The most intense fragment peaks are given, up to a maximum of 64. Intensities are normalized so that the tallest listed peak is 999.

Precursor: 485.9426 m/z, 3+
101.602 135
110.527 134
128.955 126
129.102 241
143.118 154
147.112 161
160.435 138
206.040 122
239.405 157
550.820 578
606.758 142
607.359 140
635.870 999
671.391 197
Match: GGAGIEALRLELEK
How sure: 90%
Close rivals: none found
PTMs: none; Molecular formula: C63H110N18O21; Calculated mass: 1454.8093 Da; Explained intensity: 68%; Bond coverage: 5 of 13; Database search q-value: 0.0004; Precursor neutral mass: 1454.806 Da
Fragment annotation:
635.870	y11++
550.820	y9++
129.102	y1-H2O+
671.391	y12++
147.112	y1+
607.359	y10++

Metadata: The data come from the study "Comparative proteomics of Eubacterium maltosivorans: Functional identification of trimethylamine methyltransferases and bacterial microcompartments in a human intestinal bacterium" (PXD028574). The sample was sourced from Eubacterium maltosivorans. Sample conditions: material: cells; medium: basal medium with 2.5 g/L peptone and 2.5 g/L yeast extract; time: late exponential phase. The sample was digested using trypsin. Run on Orbitrap Exploris 480, fragmented with HCD.